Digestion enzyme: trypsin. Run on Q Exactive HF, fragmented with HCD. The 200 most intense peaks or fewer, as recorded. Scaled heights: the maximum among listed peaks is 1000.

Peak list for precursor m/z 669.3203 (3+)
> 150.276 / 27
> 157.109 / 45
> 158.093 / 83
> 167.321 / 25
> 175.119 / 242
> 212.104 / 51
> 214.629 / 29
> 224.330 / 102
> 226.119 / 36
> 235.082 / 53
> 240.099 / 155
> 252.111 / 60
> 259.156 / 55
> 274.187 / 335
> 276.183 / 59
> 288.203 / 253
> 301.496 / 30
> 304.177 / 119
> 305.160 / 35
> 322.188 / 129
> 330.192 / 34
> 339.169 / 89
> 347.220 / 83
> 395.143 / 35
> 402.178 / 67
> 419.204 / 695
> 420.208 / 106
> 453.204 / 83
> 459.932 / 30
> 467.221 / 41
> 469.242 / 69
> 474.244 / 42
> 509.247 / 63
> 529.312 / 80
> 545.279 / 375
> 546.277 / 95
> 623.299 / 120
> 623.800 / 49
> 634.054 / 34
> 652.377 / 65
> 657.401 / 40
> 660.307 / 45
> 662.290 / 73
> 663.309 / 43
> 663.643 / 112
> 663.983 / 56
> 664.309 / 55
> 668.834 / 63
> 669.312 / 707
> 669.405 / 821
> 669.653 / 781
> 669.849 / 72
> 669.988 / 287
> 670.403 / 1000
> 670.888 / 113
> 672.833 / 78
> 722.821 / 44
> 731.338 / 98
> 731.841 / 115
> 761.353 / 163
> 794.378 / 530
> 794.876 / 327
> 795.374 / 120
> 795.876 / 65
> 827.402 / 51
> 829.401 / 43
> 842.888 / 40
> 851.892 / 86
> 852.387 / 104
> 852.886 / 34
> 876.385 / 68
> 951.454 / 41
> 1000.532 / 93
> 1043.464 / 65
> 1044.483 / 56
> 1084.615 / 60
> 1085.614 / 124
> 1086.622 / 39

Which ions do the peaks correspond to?
175.119	y1 +R
474.244	y5
545.279	y6 +A
660.307	y7 +D
761.353	y8 +T
876.385	y9 +D
672.833	y13 2+
794.378	y16 2+ +GGE
851.892	y17 2+ +N(+0.98)
304.177	b2 +RF
419.204	b3 +N(+0.98)
662.290	b6 +GGE
509.247	b9 2+ +AQR
623.299	b11 2+ +LD
731.338	b13 2+ +TD
157.109	y1-H2O
158.093	y1-NH3
842.888	y17-H2O 2+
402.178	b3-NH3
722.821	b13-NH3 2+
276.183	a2
663.643	parent-NH3 3+
420.208	b3 13C
623.800	b11 2+ 13C
663.983	parent-NH3 3+ 13C
731.841	b13 2+ 13C
794.876	y16 2+ 13C
795.374	y16 2+ 13C2
795.876	y16 2+ 13C3
852.387	y17 2+ 13C
852.886	y17 2+ 13C2

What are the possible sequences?
RFN(+0.98)GGEAQRLDTDAGGQGR, 99%

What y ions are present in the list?
y1, y5, y6, y7, y8, y9, y13, y16 and y17.

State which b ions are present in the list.
b2, b3, b6, b9, b11 and b13.

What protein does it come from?
Aldehyde dehydrogenase family protein (OGH68_26820, A0ABY6ICI6), residues 117 to 135.